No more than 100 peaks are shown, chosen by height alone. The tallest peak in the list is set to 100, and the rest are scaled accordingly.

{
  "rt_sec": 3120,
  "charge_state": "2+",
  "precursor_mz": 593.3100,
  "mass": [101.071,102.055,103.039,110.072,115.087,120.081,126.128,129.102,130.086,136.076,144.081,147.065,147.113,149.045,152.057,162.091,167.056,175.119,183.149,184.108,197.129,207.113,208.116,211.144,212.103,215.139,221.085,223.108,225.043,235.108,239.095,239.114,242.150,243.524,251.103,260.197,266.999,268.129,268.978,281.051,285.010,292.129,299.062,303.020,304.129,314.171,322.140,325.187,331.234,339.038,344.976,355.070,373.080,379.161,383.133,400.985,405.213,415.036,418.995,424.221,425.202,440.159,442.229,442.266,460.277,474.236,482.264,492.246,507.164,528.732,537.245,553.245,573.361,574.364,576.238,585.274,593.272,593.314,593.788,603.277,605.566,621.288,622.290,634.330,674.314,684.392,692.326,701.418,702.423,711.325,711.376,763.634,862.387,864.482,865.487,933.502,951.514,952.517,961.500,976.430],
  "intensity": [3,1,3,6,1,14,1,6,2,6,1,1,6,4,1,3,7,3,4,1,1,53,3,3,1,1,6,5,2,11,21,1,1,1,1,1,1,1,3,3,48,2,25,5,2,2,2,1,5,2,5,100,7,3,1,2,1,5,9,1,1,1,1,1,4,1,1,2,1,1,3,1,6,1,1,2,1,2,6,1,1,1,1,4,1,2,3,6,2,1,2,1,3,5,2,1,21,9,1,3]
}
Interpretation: SFSYQLEALK
Reliability: 99%
Modified residues: none
Elemental formula: C55H84N12O17
Intensity explained: 35%
Bonds covered: 8 of 9
Protein: Ubiquitin carboxyl-terminal hydrolase 36 (USP36, Q9P275)
Protein positions: 48-57
Species: Homo sapiens
Measured neutral mass: 1184.605 Da
Interpreted peaks: a2 at 207.113, y8 at 951.514, imm(F) at 120.081, b2 at 235.108, y8 13C at 952.517, imm(Y) at 136.076, y5 at 573.361, y1-H2O at 129.102, y6 at 701.418, y1 at 147.113, y7 at 864.482, y3 at 331.234, y4 at 460.277, imm(Q) at 101.071, a2 13C at 208.116, internal-SYQ at 379.161, y1-NH3 at 130.086, b3-H2O at 304.129, y7 13C at 865.487, b3 at 322.140, parent(2+) at 593.314, y6-NH3 at 684.392, y6 13C at 702.423, internal-SYQL at 492.246, internal-LEA at 314.171, y4-H2O at 442.266, y2 at 260.197, y5 13C at 574.364, imm(E) at 102.055, y8-H2O at 933.502, internal-YQL at 405.213, internal-QLEA at 442.229

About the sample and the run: The sample was obtained from Homo sapiens. Sample conditions: strain: HEK293; material: cells; fraction: 07. The protein sample was treated with trypsin for digestion. Precursor fragmentation: HCD.